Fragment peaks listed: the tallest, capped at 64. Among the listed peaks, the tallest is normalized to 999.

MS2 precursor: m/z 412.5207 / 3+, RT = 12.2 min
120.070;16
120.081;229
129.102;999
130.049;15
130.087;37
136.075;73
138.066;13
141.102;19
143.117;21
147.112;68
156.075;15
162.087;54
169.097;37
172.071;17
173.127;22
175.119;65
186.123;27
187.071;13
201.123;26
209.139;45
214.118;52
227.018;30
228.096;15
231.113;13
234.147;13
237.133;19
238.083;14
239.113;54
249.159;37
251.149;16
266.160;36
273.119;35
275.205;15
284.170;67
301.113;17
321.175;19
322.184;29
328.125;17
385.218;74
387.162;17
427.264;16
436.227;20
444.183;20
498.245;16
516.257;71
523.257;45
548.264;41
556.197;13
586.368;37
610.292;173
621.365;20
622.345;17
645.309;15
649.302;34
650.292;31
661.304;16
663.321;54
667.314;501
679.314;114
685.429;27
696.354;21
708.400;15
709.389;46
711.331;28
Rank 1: [Carbamidomethyl]-SQNGEFMTHK (moderate, 75%) / another sequence or form (very weak, 25%)
Assignments:
120.070;16 [?]
120.081;229 [imm. F]
129.102;999 [y1-H2O]
130.049;15 [?]
130.087;37 [y1-NH3]
136.075;73 [?]
138.066;13 [?]
141.102;19 [?]
143.117;21 [?]
147.112;68 [y1]
156.075;15 [?]
162.087;54 [?]
169.097;37 [?]
172.071;17 [?]
173.127;22 [?]
175.119;65 [?]
186.123;27 [?]
187.071;13 [?]
201.123;26 [?]
209.139;45 [?]
214.118;52 [?]
227.018;30 [?]
228.096;15 [?]
231.113;13 [?]
234.147;13 [?]
237.133;19 [?]
238.083;14 [?]
239.113;54 [?]
249.159;37 [?]
251.149;16 [?]
266.160;36 [y2-H2O]
273.119;35 [b2]
275.205;15 [?]
284.170;67 [y2]
301.113;17 [?]
321.175;19 [?]
322.184;29 [?]
328.125;17 [?]
385.218;74 [y3]
387.162;17 [b3]
427.264;16 [?]
436.227;20 [?]
444.183;20 [b4]
498.245;16 [y4-H2O]
516.257;71 [y4]
523.257;45 [?]
548.264;41 [?]
556.197;13 [b5-NH3]
586.368;37 [?]
610.292;173 [?]
621.365;20 [?]
622.345;17 [?]
645.309;15 [y5-H2O]
649.302;34 [?]
650.292;31 [?]
661.304;16 [?]
663.321;54 [y5]
667.314;501 [?]
679.314;114 [?]
685.429;27 [?]
696.354;21 [?]
708.400;15 [?]
709.389;46 [?]
711.331;28 [?]

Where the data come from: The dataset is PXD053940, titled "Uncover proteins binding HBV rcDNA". Sample from Homo sapiens. Sample conditions: strain: HepG2-NTCP-K7; material: cell extract; time: 5 min; extract: streptavidin bead pull-down, urea elution. The enzyme used for digestion was trypsin. The mass spectrometer used was Orbitrap Exploris 480, with HCD as the fragmentation method.